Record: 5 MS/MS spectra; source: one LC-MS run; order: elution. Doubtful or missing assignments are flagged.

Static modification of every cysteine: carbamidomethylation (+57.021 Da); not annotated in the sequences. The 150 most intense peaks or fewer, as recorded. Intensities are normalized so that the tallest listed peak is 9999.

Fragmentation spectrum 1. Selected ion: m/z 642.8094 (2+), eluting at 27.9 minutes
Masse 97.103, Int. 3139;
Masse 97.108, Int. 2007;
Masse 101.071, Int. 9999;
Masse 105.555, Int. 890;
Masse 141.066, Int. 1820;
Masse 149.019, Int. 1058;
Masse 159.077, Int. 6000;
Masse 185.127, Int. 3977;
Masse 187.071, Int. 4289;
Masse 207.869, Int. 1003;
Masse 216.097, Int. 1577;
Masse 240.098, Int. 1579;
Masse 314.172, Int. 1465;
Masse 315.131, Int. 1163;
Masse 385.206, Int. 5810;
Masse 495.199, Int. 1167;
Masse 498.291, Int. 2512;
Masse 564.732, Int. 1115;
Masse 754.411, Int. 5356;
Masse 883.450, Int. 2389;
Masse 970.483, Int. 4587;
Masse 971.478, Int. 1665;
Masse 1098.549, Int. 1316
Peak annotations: y1 (185.127) | y2 (314.172) | y3 (385.206) | y4 (498.291) | y6 (754.411) | y7 (883.450) | y8 (970.483) | y9 (1098.549) | b2 (187.071) | b3 (315.131) | a2 (159.077) | int. QS (216.097) | Imm-Q (101.071) | y8 iso1 (971.478)
Ranking:
1. GEQSEQQIAER[Label:13C(6)15N(4)]	0.99
Precursor mass error: +4.8 ppm
Bonds covered: 8 of 10

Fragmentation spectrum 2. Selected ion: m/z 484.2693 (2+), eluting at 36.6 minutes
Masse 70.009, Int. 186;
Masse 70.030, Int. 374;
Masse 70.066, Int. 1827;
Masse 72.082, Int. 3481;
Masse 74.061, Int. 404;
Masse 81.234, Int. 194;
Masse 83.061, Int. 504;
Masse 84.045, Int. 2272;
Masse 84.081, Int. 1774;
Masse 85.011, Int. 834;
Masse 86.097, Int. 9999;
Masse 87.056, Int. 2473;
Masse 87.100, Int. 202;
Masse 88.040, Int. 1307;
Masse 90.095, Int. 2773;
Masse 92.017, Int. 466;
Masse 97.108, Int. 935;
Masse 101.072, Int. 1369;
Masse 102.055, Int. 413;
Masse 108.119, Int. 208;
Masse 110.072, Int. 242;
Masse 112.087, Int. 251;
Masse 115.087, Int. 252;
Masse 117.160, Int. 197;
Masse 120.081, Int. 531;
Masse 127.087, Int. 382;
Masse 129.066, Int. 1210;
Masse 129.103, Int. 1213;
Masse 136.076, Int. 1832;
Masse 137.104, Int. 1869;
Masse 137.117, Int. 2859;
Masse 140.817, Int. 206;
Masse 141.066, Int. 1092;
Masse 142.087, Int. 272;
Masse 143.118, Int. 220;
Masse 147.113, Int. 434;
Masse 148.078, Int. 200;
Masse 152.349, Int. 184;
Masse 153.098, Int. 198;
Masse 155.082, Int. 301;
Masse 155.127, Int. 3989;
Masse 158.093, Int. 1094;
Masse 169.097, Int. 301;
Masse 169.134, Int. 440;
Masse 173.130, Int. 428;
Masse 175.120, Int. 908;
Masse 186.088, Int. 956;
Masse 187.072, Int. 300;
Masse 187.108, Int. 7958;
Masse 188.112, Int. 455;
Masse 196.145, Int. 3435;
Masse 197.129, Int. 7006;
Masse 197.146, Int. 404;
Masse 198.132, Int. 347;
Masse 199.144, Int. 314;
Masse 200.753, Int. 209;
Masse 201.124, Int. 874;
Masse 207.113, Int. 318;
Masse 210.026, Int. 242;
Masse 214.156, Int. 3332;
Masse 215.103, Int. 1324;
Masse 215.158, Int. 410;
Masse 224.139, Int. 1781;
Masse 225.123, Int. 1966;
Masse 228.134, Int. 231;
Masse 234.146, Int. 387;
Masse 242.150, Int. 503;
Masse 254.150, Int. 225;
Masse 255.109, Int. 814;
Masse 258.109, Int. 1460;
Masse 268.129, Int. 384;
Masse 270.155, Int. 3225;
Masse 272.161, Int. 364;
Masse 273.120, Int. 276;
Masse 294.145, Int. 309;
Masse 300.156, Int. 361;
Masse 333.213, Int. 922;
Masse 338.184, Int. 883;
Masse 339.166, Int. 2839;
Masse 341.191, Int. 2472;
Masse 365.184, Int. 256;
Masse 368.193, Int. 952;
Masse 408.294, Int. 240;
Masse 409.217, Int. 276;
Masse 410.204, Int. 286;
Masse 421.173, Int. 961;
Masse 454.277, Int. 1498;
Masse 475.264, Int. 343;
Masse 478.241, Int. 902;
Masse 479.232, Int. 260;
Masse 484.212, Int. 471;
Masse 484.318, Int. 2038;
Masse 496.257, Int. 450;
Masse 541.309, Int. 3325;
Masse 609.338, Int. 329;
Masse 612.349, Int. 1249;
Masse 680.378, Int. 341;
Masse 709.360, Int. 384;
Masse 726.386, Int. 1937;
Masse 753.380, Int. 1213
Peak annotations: y1 (155.127) | y2 (270.155) | y3 (341.191) | y4 (454.277) | y5 (541.309) | y6 (612.349) | y7 (726.386) | b2 (242.150) | y1-H2O (137.117) | y7-NH3 (709.360) | b2-H2O (224.139) | b2-NH3 (225.123) | b3-H2O (338.184) | b3-NH3 (339.166) | b4-H2O (409.217) | b4-NH3 (410.204) | b5-H2O (496.257) | b6-H2O (609.338) | b7-H2O (680.378) | a1 (101.072) | a2 (214.156) | precursor-H2O²⁺ (475.264) | int. ASL-H2O (254.150) | int. NAS-H2O (255.109) | int. ASL (272.161) | int. NAS (273.120) | int. LAD (300.156) | Imm-Q-NH3 (84.045) | Imm-L/I (86.097) | Imm-N (87.056) | Imm-D (88.040) | Imm-L/I iso1 (87.100) | a2 iso1 (215.158)
Ranking:
1. QLNASLADK[Label:13C(6)15N(2)]	0.99
Precursor mass error: +1.5 ppm
Bonds covered: 7 of 8

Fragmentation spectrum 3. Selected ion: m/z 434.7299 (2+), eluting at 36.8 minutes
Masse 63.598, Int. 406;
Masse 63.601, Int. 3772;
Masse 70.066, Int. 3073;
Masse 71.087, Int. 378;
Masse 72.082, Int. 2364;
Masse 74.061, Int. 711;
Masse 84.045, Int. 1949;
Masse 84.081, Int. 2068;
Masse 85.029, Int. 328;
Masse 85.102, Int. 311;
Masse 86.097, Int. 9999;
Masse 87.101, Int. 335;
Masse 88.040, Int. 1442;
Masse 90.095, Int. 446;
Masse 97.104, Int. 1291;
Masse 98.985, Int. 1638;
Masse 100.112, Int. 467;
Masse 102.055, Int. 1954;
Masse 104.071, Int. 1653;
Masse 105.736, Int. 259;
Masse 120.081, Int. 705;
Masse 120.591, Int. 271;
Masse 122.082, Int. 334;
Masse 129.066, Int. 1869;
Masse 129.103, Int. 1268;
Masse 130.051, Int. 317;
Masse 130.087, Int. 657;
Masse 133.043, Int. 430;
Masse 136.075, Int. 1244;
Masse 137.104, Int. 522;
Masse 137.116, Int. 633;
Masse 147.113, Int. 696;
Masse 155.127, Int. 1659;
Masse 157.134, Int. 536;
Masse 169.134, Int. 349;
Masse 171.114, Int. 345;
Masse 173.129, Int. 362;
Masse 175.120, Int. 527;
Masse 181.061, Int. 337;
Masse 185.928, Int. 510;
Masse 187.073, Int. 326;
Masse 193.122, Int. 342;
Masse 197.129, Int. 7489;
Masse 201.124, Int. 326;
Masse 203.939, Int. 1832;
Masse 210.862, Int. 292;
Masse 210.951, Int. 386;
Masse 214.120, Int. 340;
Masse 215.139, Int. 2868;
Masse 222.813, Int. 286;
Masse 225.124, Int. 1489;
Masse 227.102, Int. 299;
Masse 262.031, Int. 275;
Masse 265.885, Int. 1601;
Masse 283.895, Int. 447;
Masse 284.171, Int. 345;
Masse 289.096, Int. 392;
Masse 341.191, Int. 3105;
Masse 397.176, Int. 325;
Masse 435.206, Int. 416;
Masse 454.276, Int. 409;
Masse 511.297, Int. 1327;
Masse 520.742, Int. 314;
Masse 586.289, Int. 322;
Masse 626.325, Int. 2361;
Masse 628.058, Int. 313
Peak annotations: y1 (155.127) | y2 (284.171) | y3 (341.191) | y4 (454.276) | y5 (511.297) | y6 (626.325) | y1-H2O (137.116) | b2-H2O (225.124) | b4-H2O (397.176) | a1 (102.055) | a2 (215.139) | Imm-E-H2O (84.045) | Imm-L/I (86.097) | Imm-D (88.040) | Imm-L/I iso1 (87.101)
Ranking:
1. EIDGLGEK[Label:13C(6)15N(2)]	0.99
Precursor mass error: +2.7 ppm
Bonds covered: 6 of 7

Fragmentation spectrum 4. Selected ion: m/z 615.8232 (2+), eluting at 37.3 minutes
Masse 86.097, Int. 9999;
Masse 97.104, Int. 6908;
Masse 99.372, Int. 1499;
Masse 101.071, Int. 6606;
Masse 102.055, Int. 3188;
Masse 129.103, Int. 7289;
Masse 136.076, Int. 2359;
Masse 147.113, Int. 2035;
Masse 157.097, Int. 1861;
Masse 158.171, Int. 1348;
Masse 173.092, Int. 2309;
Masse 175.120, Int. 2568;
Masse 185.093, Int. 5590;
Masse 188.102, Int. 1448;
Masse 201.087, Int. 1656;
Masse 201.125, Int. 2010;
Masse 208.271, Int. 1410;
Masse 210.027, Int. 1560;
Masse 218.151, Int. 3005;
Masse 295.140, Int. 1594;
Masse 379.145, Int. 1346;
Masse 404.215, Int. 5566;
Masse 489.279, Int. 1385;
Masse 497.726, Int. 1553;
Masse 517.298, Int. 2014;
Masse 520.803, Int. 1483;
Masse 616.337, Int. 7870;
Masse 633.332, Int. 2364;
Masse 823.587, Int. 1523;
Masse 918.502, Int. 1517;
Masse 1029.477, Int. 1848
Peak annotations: no ion series assigned
Ranking: not identified

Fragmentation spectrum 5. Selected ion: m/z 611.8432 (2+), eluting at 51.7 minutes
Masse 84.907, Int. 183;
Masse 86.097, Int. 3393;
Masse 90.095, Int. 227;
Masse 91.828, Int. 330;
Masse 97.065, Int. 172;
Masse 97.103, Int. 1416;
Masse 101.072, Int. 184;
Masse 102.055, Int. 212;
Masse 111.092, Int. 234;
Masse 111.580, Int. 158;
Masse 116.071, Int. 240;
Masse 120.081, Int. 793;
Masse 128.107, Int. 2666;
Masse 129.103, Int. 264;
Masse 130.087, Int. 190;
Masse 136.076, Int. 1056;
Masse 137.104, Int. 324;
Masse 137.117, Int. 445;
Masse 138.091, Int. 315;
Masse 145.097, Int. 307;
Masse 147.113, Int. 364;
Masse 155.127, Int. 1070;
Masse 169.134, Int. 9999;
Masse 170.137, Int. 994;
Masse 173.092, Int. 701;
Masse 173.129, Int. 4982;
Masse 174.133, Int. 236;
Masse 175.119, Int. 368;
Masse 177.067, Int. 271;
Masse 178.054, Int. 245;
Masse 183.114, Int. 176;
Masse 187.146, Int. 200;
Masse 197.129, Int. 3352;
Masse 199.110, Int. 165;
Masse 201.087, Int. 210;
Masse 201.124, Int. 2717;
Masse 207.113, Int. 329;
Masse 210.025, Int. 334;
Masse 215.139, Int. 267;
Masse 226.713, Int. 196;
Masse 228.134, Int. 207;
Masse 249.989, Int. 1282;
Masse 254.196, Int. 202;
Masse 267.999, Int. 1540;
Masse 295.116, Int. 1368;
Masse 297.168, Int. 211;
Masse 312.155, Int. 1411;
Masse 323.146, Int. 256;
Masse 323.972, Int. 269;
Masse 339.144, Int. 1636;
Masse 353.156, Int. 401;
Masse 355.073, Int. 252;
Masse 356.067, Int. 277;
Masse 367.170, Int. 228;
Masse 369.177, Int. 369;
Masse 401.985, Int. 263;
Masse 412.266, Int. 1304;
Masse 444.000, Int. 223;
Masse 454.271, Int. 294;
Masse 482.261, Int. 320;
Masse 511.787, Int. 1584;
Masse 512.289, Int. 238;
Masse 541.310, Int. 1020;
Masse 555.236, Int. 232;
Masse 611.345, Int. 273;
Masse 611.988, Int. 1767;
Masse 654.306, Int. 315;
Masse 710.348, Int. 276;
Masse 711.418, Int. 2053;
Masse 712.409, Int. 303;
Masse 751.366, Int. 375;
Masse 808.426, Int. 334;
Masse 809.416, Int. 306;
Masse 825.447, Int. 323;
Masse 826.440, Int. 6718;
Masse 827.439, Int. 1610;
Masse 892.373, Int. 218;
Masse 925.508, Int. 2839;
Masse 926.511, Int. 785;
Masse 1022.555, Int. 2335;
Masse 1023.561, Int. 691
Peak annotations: y1 (155.127) | y2 (254.196) | y4 (412.266) | y5 (541.310) | y7 (711.418) | y8 (826.440) | y9 (925.508) | y10 (1022.555) | y10²⁺ (511.787) | b2 (201.124) | y1-H2O (137.117) | y8-H2O (808.426) | y8-NH3 (809.416) | b2-H2O (183.114) | a2 (173.129) | int. PV-CO (169.134) | int. PV (197.129) | int. TP (199.110) | int. PVD (312.155) | int. PVDG (369.177) | int. PVDGL (482.261) | Imm-L/I (86.097) | Imm-E (102.055) | int. PV-CO iso1 (170.137) | a2 iso1 (174.133) | y10²⁺ iso1 (512.289) | y8 iso1 (827.439) | y9 iso1 (926.511) | y10 iso1 (1023.561)
Ranking:
1. VTPVDGLEGTVK[Label:13C(6)15N(2)]	0.99
Precursor mass error: +1.8 ppm
Bonds covered: 8 of 11

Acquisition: The digesting enzyme was trypsin. Note that the data were acquired on Q Exactive Plus with HCD fragmentation.